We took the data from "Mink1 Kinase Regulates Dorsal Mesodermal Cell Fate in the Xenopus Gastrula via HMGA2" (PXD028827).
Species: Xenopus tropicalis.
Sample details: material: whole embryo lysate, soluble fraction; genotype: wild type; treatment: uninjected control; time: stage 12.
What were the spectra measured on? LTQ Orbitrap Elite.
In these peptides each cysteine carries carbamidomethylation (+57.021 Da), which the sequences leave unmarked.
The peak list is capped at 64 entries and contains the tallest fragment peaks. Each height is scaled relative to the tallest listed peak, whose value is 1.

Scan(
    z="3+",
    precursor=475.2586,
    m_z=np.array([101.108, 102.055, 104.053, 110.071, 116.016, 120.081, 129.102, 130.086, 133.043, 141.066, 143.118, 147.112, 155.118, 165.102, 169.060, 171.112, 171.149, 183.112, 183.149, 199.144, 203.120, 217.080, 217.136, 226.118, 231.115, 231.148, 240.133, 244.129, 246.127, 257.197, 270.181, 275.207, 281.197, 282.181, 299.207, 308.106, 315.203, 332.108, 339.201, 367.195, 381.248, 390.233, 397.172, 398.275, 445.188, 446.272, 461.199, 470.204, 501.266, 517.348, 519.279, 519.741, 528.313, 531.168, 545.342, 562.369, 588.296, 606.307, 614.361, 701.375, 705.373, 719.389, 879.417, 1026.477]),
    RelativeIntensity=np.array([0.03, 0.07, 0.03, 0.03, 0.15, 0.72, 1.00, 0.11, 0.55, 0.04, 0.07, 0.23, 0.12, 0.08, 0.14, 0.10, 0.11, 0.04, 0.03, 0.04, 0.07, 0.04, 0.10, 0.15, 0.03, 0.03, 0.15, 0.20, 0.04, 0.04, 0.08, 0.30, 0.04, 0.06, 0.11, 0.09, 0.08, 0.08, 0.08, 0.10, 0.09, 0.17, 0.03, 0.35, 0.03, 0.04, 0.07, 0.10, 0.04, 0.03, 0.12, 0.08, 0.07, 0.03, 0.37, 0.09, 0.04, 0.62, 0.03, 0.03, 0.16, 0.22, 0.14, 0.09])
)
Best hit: KAVVFCLSEDKK
Assignment confidence: confident, 99%
Theoretical neutral mass: 1422.7541 Da
Precursor error: -0.1 ppm
Explained intensity: 77%
Protein: Cofilin-1 (cfl1, Q6NX11)
Position in protein: 34-45
Protein's organism: Xenopus tropicalis
Neutral mass: 1422.754 Da
Stretches of unproven order: K1-V3
Fragment matches: 129.102 (y1-H2O) | 120.081 (immonium F) | 606.307 (y5) | 133.043 (immonium C(cam)) | 545.342 (b5) | 398.275 (b4) | 275.207 (y2) | 147.112 (y1) | 719.389 (y6) | 244.129 (internal DK) | 390.233 (y3) | 705.373 (b6) | 879.417 (y7) | 519.279 (y4) | 171.149 (internal VV-CO) | 130.086 (y1-NH3) | 299.207 (b3) | 171.112 (internal AV) | 381.248 (b4-NH3) | 308.106 (internal FC) | 270.181 (internal AVV) | 332.108 (internal SED) | 102.055 (immonium E) | 528.313 (b5-NH3) | 143.118 (internal AV-CO) | 282.181 (b3-NH3) | 281.197 (b3-H2O) | 588.296 (y5-H2O) | 257.197 (y2-H2O) | 501.266 (y4-H2O) | 217.080 (internal SE) | 199.144 (internal VV) | 183.112 (b2-NH3) | 517.348 (a5) | 445.188 (internal LSED) | 101.108 (a1) | 701.375 (y6-H2O)